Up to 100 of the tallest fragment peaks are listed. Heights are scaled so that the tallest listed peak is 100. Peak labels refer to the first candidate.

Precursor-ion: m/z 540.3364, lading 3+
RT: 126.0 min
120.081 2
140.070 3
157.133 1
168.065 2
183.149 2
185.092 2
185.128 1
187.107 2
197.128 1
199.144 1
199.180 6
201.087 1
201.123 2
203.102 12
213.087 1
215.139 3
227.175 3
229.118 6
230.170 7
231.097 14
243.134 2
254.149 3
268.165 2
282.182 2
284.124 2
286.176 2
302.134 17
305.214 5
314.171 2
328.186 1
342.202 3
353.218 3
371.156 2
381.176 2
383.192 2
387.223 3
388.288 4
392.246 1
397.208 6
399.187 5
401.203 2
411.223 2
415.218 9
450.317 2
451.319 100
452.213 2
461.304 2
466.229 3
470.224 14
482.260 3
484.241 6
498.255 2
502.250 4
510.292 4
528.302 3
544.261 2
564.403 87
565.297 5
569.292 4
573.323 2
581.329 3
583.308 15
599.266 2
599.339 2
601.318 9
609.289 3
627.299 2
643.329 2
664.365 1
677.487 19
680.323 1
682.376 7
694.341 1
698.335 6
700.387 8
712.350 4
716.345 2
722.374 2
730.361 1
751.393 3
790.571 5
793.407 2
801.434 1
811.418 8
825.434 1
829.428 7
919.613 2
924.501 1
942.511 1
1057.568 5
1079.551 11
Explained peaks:
451.319 → y1
564.403 → y2
677.487 → y3
790.571 → y4
919.613 → y5
231.097 → b2
302.134 → b3
415.218 → b4
502.250 → b5
601.318 → b6
700.387 → b7
829.428 → b8
942.511 → b9
213.087 → b2-H2O
284.124 → b3-H2O
397.208 → b4-H2O
484.241 → b5-H2O
583.308 → b6-H2O
682.376 → b7-H2O
811.418 → b8-H2O
924.501 → b9-H2O
203.102 → a2
387.223 → a4
573.323 → a6
801.434 → a8
157.133 → int(AL-CO)
185.128 → int(AL)
187.107 → int(SV)
199.144 → int(VV)
199.180 → int(LL-CO)
201.087 → int(EA)
201.123 → int(LS)
215.139 → int(EL-CO)
227.175 → int(LL)
229.118 → int(VE)
243.134 → int(EL)
268.165 → int(SVV-H2O)
286.176 → int(SVV)
314.171 → int(EAL)
328.186 → int(VVE)
342.202 → int(VEL)
401.203 → int(EALS)
305.214 → cleaved tag
Putative peptide: TEALSVVELLLK[+304.2071] - 99%
Monoisotopic mass: 1617.9878 Da; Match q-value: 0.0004; Protein match: Proteasome adapter and scaffold protein ECM29 (Ecpas, Q6PDI5); Taxon: Mus musculus; Observed mass: 1617.987 Da; Residues whose order the peaks leave open: T1-E2

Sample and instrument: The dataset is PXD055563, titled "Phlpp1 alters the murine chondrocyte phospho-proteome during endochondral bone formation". Sample organism: Mus musculus. Sample conditions: material: chondrocytes; extract: total protein (unenriched); fraction: 09. The sample was digested using trypsin. Spectrometer: Orbitrap Fusion Lumos.